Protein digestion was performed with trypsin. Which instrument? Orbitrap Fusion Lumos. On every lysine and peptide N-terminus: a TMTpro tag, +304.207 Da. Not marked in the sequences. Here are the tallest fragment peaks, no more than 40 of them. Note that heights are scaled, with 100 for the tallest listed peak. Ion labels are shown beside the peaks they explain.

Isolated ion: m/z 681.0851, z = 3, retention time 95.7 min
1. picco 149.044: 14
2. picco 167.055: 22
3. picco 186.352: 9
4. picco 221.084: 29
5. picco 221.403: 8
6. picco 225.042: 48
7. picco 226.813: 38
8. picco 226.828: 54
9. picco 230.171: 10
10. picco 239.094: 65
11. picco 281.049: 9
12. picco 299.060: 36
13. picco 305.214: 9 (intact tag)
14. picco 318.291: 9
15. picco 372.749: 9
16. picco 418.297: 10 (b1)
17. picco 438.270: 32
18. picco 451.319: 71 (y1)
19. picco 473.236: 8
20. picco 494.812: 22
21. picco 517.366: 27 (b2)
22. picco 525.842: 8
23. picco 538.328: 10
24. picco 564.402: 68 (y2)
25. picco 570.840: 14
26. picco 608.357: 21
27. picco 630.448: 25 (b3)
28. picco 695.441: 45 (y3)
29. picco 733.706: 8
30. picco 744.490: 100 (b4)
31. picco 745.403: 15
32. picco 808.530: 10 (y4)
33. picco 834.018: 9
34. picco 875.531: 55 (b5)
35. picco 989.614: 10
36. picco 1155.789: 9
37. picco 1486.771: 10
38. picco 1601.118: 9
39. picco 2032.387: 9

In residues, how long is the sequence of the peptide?
The peptide has 13 residues.

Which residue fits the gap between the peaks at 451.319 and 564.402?
A gap of 113.083 fits leucine or isoleucine (L/I), residue mass 113.084.

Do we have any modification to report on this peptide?
No modification to report.

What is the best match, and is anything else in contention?
LVLNMLSTGLMIK
Reliability: secure, 99%

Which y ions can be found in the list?
y1, y2, y3 and y4.

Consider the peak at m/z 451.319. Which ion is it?
The peak at m/z 451.319 belongs to y1, i.e. the last residue (K), charge 1+.

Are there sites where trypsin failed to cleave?
None.